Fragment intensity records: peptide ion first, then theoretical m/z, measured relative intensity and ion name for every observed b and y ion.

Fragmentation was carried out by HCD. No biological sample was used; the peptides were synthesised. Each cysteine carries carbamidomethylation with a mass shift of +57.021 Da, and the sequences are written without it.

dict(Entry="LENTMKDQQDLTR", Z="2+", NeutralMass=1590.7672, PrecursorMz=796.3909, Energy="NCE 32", peaks={175.12: (15, "y1"), 243.13: (31, "b2"), 276.17: (10, "y2"), 357.18: (18, "b3"), 389.25: (40, "y3"), 458.22: (24, "b4"), 502.26: (15, "y8^2"), 504.28: (15, "y4"), 567.78: (14, "y9^2"), 589.27: (8, "b5"), 602.27: (2, "b10^2"), 618.31: (18, "y10^2"), 632.34: (15, "y5"), 675.33: (74, "y11^2"), 717.36: (1, "b6"), 739.85: (31, "y12^2"), 760.39: (56, "y6"), 832.39: (15, "b7"), 875.42: (100, "y7"), 960.45: (5, "b8"), 1003.52: (93, "y8"), 1134.56: (49, "y9"), 1203.53: (10, "b10"), 1235.60: (20, "y10"), 1349.65: (17, "y11")})

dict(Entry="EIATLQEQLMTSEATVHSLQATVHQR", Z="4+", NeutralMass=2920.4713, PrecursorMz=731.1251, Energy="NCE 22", peaks={243.13: (25, "b2"), 713.03: (25, "y19^3"), 724.39: (25, "y13^2"), 756.05: (38, "y20^3"), 798.73: (100, "y21^3"), 832.43: (25, "y15^2"), 836.43: (50, "y22^3"), 870.11: (38, "y23^3"), 882.95: (38, "y16^2"), 893.79: (62, "y24^3"), 948.47: (38, "y17^2"), 1005.02: (12, "y18^2")})

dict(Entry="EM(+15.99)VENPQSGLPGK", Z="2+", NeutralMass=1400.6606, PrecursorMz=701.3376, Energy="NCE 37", peaks={147.11: (10, "y1"), 204.13: (21, "y2"), 277.09: (27, "b2"), 301.19: (100, "y3"), 376.15: (7, "b3"), 392.22: (3, "y8^2"), 414.27: (6, "y4"), 471.29: (7, "y5"), 505.20: (2, "b4"), 558.32: (13, "y6"), 686.38: (3, "y7"), 783.44: (30, "y8"), 897.48: (8, "y9"), 1026.52: (6, "y10"), 1125.59: (4, "y11")})

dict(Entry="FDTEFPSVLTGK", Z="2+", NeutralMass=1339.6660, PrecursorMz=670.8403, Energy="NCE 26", peaks={204.13: (5, "y2"), 263.10: (28, "b2"), 305.18: (9, "y3"), 351.21: (3, "y7^2"), 364.15: (12, "b3"), 418.27: (9, "y4"), 424.75: (6, "y8^2"), 493.19: (16, "b4"), 517.33: (2, "y5"), 539.79: (4, "y10^2"), 604.37: (4, "y6"), 640.26: (8, "b5"), 701.42: (100, "y7"), 848.49: (52, "y8"), 977.53: (17, "y9"), 1078.58: (23, "y10"), 1193.60: (8, "y11")})

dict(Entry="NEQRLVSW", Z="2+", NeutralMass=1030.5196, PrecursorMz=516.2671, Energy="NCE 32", peaks={205.10: (100, "y1"), 244.09: (9, "b2"), 264.63: (10, "b4^2"), 292.13: (89, "y2"), 528.25: (31, "b4"), 641.34: (33, "b5"), 660.38: (16, "y5"), 740.40: (57, "b6"), 788.44: (41, "y6"), 827.44: (35, "b7")})

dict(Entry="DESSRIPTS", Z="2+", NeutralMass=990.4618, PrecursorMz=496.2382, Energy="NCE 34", peaks={106.05: (20, "y1"), 207.10: (6, "y2"), 245.08: (53, "b2"), 288.12: (3, "b5^2"), 304.15: (37, "y3"), 332.11: (4, "b3"), 344.67: (3, "b6^2"), 393.19: (4, "b7^2"), 417.23: (3, "y4"), 443.72: (2, "b8^2"), 573.34: (6, "y5"), 575.24: (34, "b5"), 660.37: (33, "y6"), 688.33: (31, "b6"), 747.40: (100, "y7"), 886.43: (7, "b8")})

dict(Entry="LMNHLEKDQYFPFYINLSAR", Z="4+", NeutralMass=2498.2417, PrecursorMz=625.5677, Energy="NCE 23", peaks={175.12: (1, "y1"), 245.13: (1, "b2"), 246.16: (4, "y2"), 280.66: (4, "y5^2"), 333.19: (34, "y3"), 337.20: (11, "y6^2"), 418.73: (4, "y7^2"), 446.27: (26, "y4"), 473.90: (5, "b11^3"), 506.25: (9, "b12^3"), 540.80: (2, "y9^2"), 560.32: (86, "y5"), 609.32: (3, "b5"), 609.62: (1, "b14^3"), 636.81: (3, "b10^2"), 673.40: (23, "y6"), 685.33: (3, "b16^3"), 710.34: (22, "b11^2"), 723.03: (2, "b17^3"), 738.36: (4, "b6"), 758.87: (10, "b12^2"), 832.40: (89, "b13^2"), 836.46: (8, "y7"), 913.93: (100, "b14^2"), 970.47: (11, "b15^2"), 1027.50: (11, "b16^2")})

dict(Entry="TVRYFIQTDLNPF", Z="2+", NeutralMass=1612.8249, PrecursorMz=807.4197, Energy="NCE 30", peaks={201.12: (2, "b2"), 263.14: (100, "y2"), 357.22: (3, "b3"), 377.18: (5, "y3"), 454.75: (2, "b7^2"), 562.79: (3, "b9^2"), 667.36: (5, "b5"), 780.44: (11, "b6"), 908.50: (7, "b7"), 1009.55: (2, "b8"), 1124.57: (19, "b9"), 1237.66: (8, "b10"), 1351.70: (37, "b11")})